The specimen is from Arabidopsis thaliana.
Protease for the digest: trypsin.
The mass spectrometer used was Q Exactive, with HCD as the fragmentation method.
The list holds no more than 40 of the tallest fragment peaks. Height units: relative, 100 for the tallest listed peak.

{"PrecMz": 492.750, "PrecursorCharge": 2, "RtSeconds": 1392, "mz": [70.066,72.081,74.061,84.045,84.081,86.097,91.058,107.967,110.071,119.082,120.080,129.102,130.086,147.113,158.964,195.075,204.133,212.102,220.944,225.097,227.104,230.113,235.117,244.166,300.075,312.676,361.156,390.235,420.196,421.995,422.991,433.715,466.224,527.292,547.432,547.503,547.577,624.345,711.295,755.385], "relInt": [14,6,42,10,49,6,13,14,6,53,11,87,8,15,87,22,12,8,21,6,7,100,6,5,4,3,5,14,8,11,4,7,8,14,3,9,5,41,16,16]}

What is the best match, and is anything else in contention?
- TQMPHSVGK (99%)

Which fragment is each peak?
imm P = 70.066, imm V = 72.081, a1 = 74.061, imm Q-17 = 84.045, imm K-17 = 84.081, imm H = 110.071, y1-18 = 129.102, y1-17 = 130.086, y1 = 147.113, y2 = 204.133, b2-18 = 212.102, int. HS = 225.097, b2 = 230.113, int. PH = 235.117, y6^2 = 312.676, b3 = 361.156, y4 = 390.235, y8-17^2 = 433.715, y5 = 527.292, y6 = 624.345, y7 = 755.385